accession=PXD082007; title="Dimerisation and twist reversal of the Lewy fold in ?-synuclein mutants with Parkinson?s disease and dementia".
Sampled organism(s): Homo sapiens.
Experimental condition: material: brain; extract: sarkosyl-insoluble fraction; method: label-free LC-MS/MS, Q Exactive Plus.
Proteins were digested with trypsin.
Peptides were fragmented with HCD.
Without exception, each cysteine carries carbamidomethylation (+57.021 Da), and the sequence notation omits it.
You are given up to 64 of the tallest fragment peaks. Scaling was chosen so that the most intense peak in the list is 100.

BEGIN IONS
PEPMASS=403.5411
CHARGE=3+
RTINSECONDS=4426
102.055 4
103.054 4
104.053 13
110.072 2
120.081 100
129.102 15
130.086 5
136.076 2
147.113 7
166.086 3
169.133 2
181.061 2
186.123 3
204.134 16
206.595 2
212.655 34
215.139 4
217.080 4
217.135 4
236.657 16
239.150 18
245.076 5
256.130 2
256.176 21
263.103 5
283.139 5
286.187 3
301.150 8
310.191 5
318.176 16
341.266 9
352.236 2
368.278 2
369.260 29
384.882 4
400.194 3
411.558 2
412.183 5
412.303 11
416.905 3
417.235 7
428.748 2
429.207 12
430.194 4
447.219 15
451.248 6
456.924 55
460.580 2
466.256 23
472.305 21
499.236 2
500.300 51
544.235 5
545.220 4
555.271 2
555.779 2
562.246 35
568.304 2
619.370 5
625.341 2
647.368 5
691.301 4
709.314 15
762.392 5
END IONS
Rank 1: VRLMFDENGK
How sure: 0.99
Other candidates: none close
Modified residues: none; Calculated mass: 1207.6019 Da; Precursor error: -0.4 ppm; Share of listed intensity explained: 67%; From protein: Translation initiation factor IF-2, mitochondrial (MTIF2, P46199); Protein positions: 396-405; Observed mass: 1207.601 Da
Assigned peaks: E immonium 102.055, M immonium 104.053, b2-NH3²⁺ 120.081, y1-H2O 129.102, y1-NH3 130.086, y1 147.113, y2-H2O 186.123, y2 204.134, DE-CO internal 217.080, b2-NH3 239.150, DE internal 245.076, b2 256.176, FD internal 263.103, y3-NH3 301.150, y3 318.176, a3 341.266, b3-NH3 352.236, b3 369.260, y4-H2O 429.207, y4-NH3 430.194, y4 447.219, a4 472.305, b4 500.300, y5-H2O 544.235, y5-NH3 545.220, y9²⁺ 555.271, y5 562.246, a5 619.370, b5 647.368, y6-H2O 691.301, y6 709.314, b6 762.392